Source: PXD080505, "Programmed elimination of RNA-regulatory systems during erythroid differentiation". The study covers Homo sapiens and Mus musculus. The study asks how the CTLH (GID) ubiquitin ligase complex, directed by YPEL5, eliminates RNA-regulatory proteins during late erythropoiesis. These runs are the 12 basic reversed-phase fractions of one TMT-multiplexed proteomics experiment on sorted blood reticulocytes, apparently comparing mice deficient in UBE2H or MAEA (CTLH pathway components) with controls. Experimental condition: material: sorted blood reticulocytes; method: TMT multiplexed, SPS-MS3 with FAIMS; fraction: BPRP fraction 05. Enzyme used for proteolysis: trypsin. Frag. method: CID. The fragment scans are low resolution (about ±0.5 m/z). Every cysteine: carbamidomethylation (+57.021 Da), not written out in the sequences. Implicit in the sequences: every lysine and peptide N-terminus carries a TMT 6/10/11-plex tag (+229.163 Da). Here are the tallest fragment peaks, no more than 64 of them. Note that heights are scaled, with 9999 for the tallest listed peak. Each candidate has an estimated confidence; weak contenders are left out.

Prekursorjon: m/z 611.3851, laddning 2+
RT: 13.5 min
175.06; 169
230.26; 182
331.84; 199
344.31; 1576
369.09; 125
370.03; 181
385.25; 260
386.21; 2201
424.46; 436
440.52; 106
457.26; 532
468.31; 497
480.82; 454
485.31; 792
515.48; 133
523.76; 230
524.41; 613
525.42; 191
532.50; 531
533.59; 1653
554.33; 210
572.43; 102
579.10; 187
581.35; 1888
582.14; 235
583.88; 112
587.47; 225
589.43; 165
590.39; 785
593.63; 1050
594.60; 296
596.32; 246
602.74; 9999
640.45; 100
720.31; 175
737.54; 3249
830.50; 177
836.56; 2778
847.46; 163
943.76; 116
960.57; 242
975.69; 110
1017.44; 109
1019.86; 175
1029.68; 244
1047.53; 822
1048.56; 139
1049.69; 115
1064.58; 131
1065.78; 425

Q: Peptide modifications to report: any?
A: No, there is none to report.

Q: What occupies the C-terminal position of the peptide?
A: Arginine [R].

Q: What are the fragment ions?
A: 386.21: b1+ | 424.46: b6++ | 457.26: a2+ | 468.31: b2-NH3+ | 480.82: b7++ | 485.31: b2+ | 524.41: b8++ | 554.33: a3+ | 602.74: prec-H2O++ | 737.54: y7+ | 836.56: y8+ | 960.57: b7+ | 1029.68: b8-H2O+ | 1047.53: b8+ | 1048.56: b8+ M+1

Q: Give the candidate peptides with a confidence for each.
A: RVPPPALSR
Assignment confidence: 98%

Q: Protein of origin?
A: Eukaryotic translation initiation factor 3 subunit A (EIF3A, Q14152, Homo sapiens), residues 1329 to 1337 (shared; other genes: 1).

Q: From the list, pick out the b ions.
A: b1, b2, b6, b7 and b8.

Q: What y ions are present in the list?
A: y7 and y8.